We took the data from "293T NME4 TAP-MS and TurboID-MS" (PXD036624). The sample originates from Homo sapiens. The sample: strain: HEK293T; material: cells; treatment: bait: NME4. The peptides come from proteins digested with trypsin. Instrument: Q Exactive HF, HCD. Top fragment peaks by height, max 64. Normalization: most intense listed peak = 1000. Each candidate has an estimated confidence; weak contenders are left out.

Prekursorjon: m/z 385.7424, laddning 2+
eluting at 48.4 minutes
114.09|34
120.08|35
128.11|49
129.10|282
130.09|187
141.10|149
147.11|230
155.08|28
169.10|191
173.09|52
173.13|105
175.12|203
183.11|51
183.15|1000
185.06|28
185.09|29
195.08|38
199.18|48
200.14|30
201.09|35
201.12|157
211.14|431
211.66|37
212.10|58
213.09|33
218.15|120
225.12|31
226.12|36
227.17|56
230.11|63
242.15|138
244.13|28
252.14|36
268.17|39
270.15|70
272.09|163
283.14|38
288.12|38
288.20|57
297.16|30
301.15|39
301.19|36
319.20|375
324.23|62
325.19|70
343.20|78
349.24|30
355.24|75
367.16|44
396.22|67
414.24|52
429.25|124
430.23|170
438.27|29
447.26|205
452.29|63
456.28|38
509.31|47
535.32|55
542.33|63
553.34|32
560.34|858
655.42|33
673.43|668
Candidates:
1) PLIQTAK (secure, 99%)
Precursor mass error: +0.6 ppm | Intensity explained: 77% | Cleavages seen: 6 of 6 | Source protein: T-complex protein 1 subunit epsilon (CCT5, P48643) | Position in protein: 164-170 | Taxon: Homo sapiens | Specificity: one end was not made by the enzyme | Order not fixed by the main ion series: none
What each peak is:
y1 147.11
y2 218.15
y3 319.20
y4 447.26
y5 560.34
y6 673.43
b2 211.14
b3 324.23
b4 452.29
b5 553.34
y1-18 129.10
y1-17 130.09
y2-18 200.14
y2-17 201.12
y3-18 301.19
y4-18 429.25
y4-17 430.23
y5-18 542.33
y6-18 655.42
b5-18 535.32
a2 183.15
int TA-18 155.08
int TA 173.09
int LI-28 199.18
int QT-18 212.10
int LI 227.17
int QT 230.11
int IQ 242.15
int QTA-18 283.14
int QTA 301.15
int IQT-18 325.19
int IQT 343.20
int LIQ 355.24
int IQTA 414.24
int LIQT 456.28